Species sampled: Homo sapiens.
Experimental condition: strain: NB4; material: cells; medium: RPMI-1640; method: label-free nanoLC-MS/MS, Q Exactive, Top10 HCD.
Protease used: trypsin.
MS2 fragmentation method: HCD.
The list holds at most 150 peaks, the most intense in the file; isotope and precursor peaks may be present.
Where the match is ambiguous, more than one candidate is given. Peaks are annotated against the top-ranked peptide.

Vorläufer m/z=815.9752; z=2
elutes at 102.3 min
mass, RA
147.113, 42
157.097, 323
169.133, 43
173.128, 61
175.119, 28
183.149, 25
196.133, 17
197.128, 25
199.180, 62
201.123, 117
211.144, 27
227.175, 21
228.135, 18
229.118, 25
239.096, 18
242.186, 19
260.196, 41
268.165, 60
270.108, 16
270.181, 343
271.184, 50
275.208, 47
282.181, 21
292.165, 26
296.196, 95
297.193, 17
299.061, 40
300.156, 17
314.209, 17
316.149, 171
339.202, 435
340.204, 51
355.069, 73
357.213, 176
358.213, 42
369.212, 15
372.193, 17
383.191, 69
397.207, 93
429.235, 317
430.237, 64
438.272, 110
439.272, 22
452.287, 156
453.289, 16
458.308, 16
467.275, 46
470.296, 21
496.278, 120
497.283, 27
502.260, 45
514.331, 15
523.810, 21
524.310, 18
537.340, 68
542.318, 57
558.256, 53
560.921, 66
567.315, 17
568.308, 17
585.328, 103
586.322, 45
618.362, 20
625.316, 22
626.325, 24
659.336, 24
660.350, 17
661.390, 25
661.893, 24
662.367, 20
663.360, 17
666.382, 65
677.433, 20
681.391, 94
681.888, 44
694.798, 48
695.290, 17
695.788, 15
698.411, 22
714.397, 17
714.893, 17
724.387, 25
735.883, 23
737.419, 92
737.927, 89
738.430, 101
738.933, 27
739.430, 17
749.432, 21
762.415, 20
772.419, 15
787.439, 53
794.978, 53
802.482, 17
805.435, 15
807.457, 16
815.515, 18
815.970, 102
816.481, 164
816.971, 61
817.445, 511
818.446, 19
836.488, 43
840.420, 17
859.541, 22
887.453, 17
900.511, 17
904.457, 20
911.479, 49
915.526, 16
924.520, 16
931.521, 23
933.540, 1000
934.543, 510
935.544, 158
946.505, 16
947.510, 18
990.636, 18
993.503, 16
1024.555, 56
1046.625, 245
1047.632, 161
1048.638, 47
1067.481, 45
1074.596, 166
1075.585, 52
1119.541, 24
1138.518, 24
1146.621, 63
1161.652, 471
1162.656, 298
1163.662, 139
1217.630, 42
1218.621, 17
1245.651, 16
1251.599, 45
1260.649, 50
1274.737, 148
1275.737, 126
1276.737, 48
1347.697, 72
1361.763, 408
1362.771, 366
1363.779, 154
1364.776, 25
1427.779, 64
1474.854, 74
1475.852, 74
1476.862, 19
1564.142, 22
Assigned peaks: 147.11 y1 +K | 275.21 y2 +K | 438.27 y3 +Y | 537.34 y4 +V | 666.38 y5 +E | 737.42 y6 +A | 836.49 y7 +V | 933.54 y8 +P | 467.28 y8^2 | 1046.63 y9 +L | 1161.65 y10 +D | 1274.74 y11 +L | 1361.76 y12 +S | 681.39 y12^2 | 1474.85 y13 +I | 157.10 b1 +[+43.0058]-I | 270.18 b2 +I | 357.21 b3 +S | 470.30 b4 +L | 585.33 b5 +D | 698.41 b6 +L | 915.53 y8-H2O | 339.20 b3-H2O | 452.29 b4-H2O | 567.32 b5-H2O | 242.19 a2 | 807.46 prec-NH3^2 | 815.97 prec^2 | 169.13 int PV-CO | 173.13 int IS-CO | 183.15 int LP-CO | 197.13 int PV | 201.12 int IS | 211.14 int LP | 229.12 int LD | 268.17 int PVA | 292.17 int YK | 296.20 int ISL-H2O | 300.16 int VAE | 314.21 int ISL | 316.15 int SLD | 397.21 int PVAE | 429.24 int ISLD | 496.28 int PVAEV | 659.34 int PVAEVY | 271.18 b2+i | 340.20 b3-H2O+i | 358.21 b3+i | 430.24 int ISLD+i | 439.27 y3+i | 453.29 b4-H2O+i | 497.28 int PVAEV+i | 681.89 y12^2+i | 934.54 y8+i | 935.54 y8+2i | 1047.63 y9+i | 1048.64 y9+2i | 1162.66 y10+i | 1163.66 y10+2i | 1275.74 y11+i | 1276.74 y11+2i | 1362.77 y12+i | 1363.78 y12+2i | 1364.78 y12+3i | 1475.85 y13+i | 1476.86 y13+2i
Peptide: [+43.0058]-IISLDLPVAEVYKK
Posterior probability: 99%
Elemental formula: C76H127N17O22
Monoisotopic mass: 1629.9342 Da
Source protein: E3 ubiquitin-protein ligase UBR4 (UBR4, Q5T4S7)
Organism: Homo sapiens
Order not fixed by the main ion series: none